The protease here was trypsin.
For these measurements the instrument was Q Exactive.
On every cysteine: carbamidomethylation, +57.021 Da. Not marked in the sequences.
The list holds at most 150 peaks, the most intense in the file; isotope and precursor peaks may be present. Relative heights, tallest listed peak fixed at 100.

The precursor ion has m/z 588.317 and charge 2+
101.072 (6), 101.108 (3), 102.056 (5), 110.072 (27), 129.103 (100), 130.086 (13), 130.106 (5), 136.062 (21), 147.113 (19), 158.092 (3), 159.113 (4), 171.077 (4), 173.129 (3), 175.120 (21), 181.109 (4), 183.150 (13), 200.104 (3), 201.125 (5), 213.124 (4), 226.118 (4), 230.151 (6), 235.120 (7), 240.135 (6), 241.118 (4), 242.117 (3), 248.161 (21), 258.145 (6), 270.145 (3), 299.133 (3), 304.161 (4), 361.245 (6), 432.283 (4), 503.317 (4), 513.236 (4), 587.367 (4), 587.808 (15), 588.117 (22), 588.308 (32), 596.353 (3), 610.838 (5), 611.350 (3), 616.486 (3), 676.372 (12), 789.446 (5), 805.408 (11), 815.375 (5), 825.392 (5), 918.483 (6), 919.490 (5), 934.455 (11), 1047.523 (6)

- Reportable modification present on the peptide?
  No.

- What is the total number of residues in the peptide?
  Its length is 11 residues.

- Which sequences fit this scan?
  KEESAQAALTK, probability 0.99

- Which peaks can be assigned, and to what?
  y1 (147.113); y2 (248.161); y3 (361.245); y4 (432.283); y5 (503.317); y8 (789.446); y9 (918.483); y10 (1047.523); b2 (258.145); y1-H2O (129.103); y1-NH3 (130.086); b2-H2O (240.135); b2-NH3 (241.118); a1 (101.108); a2 (230.151); immonium Q (101.072); immonium E (102.056); y1-H2O iso1 (130.106); y9 iso1 (919.490)

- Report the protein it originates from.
  Nitronate monooxygenase (ncd-2, Q01284), residues 10 to 20.

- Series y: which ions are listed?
  y1, y2, y3, y4, y5, y8, y9 and y10.

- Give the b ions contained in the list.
  b2.